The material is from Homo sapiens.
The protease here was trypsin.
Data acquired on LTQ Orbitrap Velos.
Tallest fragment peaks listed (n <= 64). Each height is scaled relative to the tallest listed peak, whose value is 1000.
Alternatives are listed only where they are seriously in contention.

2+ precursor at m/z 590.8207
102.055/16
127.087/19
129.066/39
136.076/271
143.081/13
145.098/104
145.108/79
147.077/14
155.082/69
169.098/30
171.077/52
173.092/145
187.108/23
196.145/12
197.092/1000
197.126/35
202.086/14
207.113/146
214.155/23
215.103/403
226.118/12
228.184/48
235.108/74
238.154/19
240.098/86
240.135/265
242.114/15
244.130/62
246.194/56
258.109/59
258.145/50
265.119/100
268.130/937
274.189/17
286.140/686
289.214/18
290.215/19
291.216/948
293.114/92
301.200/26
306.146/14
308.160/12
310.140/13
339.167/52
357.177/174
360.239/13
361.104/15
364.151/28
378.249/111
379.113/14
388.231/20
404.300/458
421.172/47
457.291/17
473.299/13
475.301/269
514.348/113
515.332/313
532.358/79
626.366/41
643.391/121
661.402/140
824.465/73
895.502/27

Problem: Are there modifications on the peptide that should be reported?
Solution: Yes. What should be reported: acetylation on the N-terminus and an iTRAQ 4-plex tag on K9.

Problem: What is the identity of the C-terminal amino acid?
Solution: Lysine (K).

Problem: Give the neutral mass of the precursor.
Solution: (m/z − 1.00728) × 2 = 1179.627 Da.

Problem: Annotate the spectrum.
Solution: {"197.09": "b2-H2O", "291.22": "y1", "268.13": "b3-H2O", "286.14": "b3", "404.30": "y2", "215.10": "b2", "515.33": "y3-NH3", "136.08": "immonium Y", "357.18": "b4", "207.11": "internal AY-CO", "173.09": "internal TA", "661.40": "y4", "643.39": "y4-H2O", "514.35": "y3-H2O", "145.10": "internal TA-CO", "265.12": "internal YE-CO", "293.11": "internal YE", "240.10": "internal EQ-H2O", "532.36": "y3", "145.11": "whole tag", "235.11": "internal AY", "824.47": "y5", "155.08": "internal TA-H2O", "244.13": "internal TAA", "258.11": "internal EQ", "339.17": "b4-H2O", "258.15": "a3", "421.17": "internal YEQ", "364.15": "internal AYE", "895.50": "y6", "187.11": "a2", "274.19": "y1-NH3", "102.06": "immonium E", "306.15": "internal AAY", "143.08": "internal AA", "226.12": "internal TAA-H2O"}

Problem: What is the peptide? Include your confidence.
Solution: [+42.0106]-ATAAYEQLK[+144.1021] (0.99)

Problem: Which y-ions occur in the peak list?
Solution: y1, y2, y3, y4, y5 and y6.

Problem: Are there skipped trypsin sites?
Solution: It has none.